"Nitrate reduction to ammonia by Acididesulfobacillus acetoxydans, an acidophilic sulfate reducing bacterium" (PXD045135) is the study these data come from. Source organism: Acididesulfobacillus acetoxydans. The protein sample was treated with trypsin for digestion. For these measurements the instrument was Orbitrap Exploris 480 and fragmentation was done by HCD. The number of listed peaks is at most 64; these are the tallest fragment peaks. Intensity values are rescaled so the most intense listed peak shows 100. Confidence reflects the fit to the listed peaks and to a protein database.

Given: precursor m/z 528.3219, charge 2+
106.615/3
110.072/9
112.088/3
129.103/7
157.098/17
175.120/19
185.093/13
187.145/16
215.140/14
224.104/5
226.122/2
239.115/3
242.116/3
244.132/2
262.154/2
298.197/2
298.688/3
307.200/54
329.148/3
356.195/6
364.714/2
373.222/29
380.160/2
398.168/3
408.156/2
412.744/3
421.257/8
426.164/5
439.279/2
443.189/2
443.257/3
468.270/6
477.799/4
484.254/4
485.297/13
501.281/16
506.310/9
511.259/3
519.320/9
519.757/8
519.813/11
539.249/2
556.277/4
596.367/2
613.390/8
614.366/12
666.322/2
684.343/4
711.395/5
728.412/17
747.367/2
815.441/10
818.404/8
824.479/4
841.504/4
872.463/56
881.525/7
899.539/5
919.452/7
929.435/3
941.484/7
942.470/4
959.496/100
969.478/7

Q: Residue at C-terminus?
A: Arginine, written R.

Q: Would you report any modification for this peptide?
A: No, none to report.

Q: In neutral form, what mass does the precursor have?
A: It comes to 1054.629 Da, via (m/z − 1.00728) × 2.

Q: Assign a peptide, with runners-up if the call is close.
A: TLLDKPGRR
Reliability: 0.99

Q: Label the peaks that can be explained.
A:
immonium R-17: 112.088
y1: 175.120
a2: 187.145
b2: 215.140
y5-17(2+): 298.688
y5(2+): 307.200
y6(2+): 364.714
y7-17(2+): 412.744
y7(2+): 421.257
int. KPGR: 439.279
b4: 443.257
y4-17: 468.270
y8(2+): 477.799
y4: 485.297
p-18(2+): 519.320
p-17(2+): 519.813
y5-17: 596.367
y5: 613.390
y6-17: 711.395
y7-17: 824.479
y7: 841.504
b8: 881.525

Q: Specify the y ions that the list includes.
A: y1, y4, y5, y6, y7 and y8.

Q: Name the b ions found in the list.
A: b2, b4 and b8.